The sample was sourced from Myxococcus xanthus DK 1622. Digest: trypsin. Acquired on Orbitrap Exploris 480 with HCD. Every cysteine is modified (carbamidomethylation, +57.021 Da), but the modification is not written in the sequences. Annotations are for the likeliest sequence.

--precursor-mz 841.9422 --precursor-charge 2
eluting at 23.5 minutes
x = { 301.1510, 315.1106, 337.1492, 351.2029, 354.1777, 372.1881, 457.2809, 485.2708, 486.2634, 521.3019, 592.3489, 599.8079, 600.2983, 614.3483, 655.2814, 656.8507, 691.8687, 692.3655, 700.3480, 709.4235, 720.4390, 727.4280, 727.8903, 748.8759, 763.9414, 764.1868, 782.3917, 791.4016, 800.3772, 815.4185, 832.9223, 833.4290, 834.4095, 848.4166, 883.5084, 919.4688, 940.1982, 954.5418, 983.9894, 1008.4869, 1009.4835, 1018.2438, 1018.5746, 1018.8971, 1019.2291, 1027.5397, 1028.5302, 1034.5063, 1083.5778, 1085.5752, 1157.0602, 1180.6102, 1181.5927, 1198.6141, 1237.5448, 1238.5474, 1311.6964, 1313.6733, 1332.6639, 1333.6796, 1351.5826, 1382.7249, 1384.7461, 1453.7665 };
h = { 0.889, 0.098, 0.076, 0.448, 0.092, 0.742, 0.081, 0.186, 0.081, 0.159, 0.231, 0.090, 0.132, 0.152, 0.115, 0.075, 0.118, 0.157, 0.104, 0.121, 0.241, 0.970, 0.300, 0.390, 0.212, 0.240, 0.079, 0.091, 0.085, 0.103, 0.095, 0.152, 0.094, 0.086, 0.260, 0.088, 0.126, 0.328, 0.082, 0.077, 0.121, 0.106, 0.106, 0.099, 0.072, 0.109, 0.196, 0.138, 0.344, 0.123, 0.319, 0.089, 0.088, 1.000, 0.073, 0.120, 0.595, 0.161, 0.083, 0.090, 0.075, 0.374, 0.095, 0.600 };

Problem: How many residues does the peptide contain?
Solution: Number of residues: 16.

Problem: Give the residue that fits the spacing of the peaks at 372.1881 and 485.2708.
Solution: Measured gap 113.0827 versus residue mass 113.0841: a match to leucine or isoleucine (L/I).

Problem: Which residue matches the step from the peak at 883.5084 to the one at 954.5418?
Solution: Observed 71.0334, residue mass 71.0371, matched to alanine (A).

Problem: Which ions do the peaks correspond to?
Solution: y11+ = 1198.6141; b3+ = 301.1510; b4+ = 372.1881; y14+ = 1453.7665; y12+ = 1311.6964; y3+ = 351.2029; y13+ = 1382.7249; y10+ = 1083.5778; y9+ = 954.5418; y8+ = 883.5084; y7+ = 720.4390; y6+ = 592.3489; b5+ = 485.2708; y5+ = 521.3019; y13++ isotope = 692.3655; precursor-NH3++ = 833.4290; b6+ = 600.2983; y13++ = 691.8687; precursor-H2O++ = 832.9223; b4-H2O+ = 354.1777; y11++ = 599.8079; y11-H2O+ = 1180.6102; y11-NH3+ = 1181.5927; b8+ = 800.3772; b13+ = 1332.6639

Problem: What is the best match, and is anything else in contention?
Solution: {"TQAAIDEAYKAGIFGK": "very high"}